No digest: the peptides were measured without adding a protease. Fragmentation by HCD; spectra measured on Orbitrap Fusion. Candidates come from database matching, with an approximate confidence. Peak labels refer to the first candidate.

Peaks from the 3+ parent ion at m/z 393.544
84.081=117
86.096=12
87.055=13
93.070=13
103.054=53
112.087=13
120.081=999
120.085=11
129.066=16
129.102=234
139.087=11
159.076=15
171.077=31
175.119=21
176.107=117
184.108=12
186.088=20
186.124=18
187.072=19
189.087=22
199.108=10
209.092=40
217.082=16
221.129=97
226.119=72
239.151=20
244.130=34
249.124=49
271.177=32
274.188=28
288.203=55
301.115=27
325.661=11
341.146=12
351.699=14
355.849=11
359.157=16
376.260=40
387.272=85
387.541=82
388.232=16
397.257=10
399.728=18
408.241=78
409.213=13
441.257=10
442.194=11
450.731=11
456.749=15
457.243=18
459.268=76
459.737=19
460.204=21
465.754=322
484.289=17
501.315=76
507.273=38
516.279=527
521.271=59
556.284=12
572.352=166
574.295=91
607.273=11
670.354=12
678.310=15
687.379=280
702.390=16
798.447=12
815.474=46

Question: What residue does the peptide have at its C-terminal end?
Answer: Leucine or isoleucine, i.e. L/I.

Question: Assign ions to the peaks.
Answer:
y2	288.203
y3	387.272
y4	501.315
y5	572.352
y6	687.379
y7	815.474
y7++	408.241
y8++	465.754
y9++	516.279
b2	249.124
b5	607.273
b6	678.310
y2-NH3	271.177
y4-NH3	484.289
y6-NH3	670.354
y7-NH3	798.447
y7-NH3++	399.728
y8-H2O++	456.749
y8-NH3++	457.243
y9-H2O++	507.273
a2	221.129
p-H2O+++	387.541
internal-DA-CO	159.076
internal-AN	186.088
internal-DA	187.072
internal-TD-CO	189.087
internal-TD	217.082
internal-DK	244.130
internal-DAN	301.115
internal-DKD	359.157
internal-ANVR	441.257
internal-TDKD	460.204
immonium K-NH3	84.081
immonium L/I	86.096
immonium N	87.055
immonium R-NH3	112.087
immonium F	120.081

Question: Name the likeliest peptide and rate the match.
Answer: FTDKDANVRL
Posterior probability: 99%